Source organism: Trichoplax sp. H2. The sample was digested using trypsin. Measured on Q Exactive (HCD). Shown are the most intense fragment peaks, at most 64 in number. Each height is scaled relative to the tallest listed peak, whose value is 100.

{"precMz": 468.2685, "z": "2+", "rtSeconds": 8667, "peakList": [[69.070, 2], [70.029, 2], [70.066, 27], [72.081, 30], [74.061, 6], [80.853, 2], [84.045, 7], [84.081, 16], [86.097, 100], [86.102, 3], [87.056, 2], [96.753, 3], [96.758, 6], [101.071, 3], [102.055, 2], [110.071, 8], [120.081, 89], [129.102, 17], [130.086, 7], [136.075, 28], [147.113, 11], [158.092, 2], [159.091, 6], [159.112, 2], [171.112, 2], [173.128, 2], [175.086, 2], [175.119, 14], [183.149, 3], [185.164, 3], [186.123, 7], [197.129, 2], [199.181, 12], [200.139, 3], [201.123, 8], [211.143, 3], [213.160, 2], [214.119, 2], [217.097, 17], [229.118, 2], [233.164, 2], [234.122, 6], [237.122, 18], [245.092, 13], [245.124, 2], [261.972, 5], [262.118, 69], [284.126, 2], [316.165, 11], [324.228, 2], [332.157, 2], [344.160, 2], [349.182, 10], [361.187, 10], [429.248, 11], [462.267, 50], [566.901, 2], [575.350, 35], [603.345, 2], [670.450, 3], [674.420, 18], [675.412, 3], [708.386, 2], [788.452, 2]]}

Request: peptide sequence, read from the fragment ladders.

With m/z 468.2685 and charge 2+, the precursor has a neutral mass of 934.522 Da.

y ladder, starting at 19.018 for water plus a proton, read from the C-terminus:
y1 175.119: +156.101 = R
y3 349.182: +174.063 = tentatively S + S
y4 462.267: +113.085 = L/I
y5 575.350: +113.083 = L/I
y6 674.420: +99.070 = V
Last y ion to whole peptide (MH+): 261.11 = perhaps F + N (order unknown)

From a start of one proton (1.007), the b ions read from the N-terminal end:
b2 262.118: +261.111 = perhaps F + N (order unknown)
b3 361.187: +99.069 = V

So far the sequence reads [261.111 Da]VLL[174.063 Da]R, with masses in place of the unread parts. L stands for leucine or isoleucine, which have the same mass.

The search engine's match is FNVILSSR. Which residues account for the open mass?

261.111: FN, 261.111 by calculation
174.063: SS, 174.064 by calculation
Calculated mass 934.524 Da; observed 934.522 Da.

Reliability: secure, 99%
Matched peaks: 86.10 is imm. L/I, 120.08 is imm. F, 262.12 is b2, 462.27 is y4, 575.35 is y5, 72.08 is imm. V, 674.42 is y6, 175.12 is y1, 245.09 is b2-NH3, 361.19 is b3, 349.18 is y3, 201.12 is int(LS), 186.12 is int(NV-CO), 234.12 is a2, 185.16 is int(VI-CO), 158.09 is y1-NH3, 173.13 is int(LS-CO), 332.16 is y3-NH3, 87.06 is imm. N, 245.12 is y2-NH3, 213.16 is int(VI), 344.16 is b3-NH3, 214.12 is int(NV)